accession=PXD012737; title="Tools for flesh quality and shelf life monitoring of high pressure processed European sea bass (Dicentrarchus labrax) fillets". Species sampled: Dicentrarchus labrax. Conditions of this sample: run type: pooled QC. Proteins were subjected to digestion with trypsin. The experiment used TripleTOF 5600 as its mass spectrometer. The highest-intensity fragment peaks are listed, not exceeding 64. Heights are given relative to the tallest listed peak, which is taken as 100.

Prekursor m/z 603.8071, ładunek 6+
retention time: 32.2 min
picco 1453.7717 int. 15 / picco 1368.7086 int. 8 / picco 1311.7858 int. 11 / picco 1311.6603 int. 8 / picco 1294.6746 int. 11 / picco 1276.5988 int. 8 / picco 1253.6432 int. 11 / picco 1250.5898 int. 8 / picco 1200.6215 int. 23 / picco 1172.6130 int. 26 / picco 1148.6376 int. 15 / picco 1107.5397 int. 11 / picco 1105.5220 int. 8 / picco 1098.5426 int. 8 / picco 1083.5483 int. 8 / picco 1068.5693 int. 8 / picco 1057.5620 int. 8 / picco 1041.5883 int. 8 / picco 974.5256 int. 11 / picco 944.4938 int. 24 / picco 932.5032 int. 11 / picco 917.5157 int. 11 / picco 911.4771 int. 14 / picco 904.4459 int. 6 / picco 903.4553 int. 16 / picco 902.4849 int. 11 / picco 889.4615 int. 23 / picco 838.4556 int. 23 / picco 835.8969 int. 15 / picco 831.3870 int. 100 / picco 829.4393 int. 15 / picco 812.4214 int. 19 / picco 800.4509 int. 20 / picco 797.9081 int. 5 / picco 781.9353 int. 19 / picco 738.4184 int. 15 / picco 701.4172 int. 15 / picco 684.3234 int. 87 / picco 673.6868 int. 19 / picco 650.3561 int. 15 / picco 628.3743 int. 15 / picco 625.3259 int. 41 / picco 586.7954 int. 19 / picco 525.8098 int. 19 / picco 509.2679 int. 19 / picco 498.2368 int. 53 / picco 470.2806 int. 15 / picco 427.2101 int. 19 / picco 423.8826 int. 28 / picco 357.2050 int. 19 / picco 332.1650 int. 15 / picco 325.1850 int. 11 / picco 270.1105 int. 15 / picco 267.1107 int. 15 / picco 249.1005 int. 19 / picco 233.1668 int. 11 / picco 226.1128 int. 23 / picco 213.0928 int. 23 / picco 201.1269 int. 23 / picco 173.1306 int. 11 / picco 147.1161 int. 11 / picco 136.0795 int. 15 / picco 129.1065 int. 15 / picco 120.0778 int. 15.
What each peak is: y(3) +HDR at 427.2101, y(4) +A at 498.2368, y(5) +W at 684.3234, y(6) +F at 831.3870, y(8) +II at 1057.5620, y(9)++ +D at 586.7954, y(10)+++ +P at 423.8826, y(15)++ at 835.8969, b(2) +VT at 201.1269, b(15)++ at 889.4615, b(17)++ +VA at 974.5256, b(18)+++ +A at 673.6868, y(20)-NH3++ at 1098.5426, a(2) at 173.1306, internal DGP at 270.1105, internal PQV at 325.1850
Best hit: VTVEHPDKLEEKFPQVAATGDGPDIIFWAHDR
Chance of being right: 90%
Not ruled out: n/a
Modifications: none; Calculated monoisotopic mass: 3616.7950 Da; Precursor mass error: +1.1 ppm; Backbone bonds with an ion: 11 of 31; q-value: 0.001; Taxon: Escherichia coli; Stretches of unproven order: V1-T2, V3-Q15, V16-A17, T19-G22, H30-R32